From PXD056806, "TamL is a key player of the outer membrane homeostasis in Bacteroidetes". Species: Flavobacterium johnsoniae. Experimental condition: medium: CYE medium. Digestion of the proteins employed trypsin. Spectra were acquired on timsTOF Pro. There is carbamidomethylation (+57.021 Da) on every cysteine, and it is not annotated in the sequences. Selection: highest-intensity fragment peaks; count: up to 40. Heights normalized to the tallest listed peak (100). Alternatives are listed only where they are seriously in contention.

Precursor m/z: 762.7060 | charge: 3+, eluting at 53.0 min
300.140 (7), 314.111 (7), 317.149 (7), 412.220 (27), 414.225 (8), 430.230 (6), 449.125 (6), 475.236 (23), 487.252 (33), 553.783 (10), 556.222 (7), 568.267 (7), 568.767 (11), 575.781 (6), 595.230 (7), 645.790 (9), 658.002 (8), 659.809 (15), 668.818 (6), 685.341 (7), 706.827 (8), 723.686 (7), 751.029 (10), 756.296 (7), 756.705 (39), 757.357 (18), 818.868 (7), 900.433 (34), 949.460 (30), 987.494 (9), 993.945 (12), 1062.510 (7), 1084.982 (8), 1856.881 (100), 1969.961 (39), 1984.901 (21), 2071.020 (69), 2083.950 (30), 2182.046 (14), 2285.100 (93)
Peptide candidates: {"NTTIGPNVSIGN[Deamidated]GCHVTDSTIK": "very low, 30%", "NTTIGPN[Deamidated]VSIGNGCHVTDSTIK": "very low, 10%", "other": "low, 60%"}
Positional isomers that this scan does not fully resolve.
Measured neutral mass: 2285.096 Da
Labelled peaks (top candidate): y17^2 (900.433), y18 (1856.881), y19 (1969.961), y20 (2071.020), b3 (317.149), b4 (430.230), b5 (487.252), b4-H2O (412.220), precursor-H2O^3 (756.705)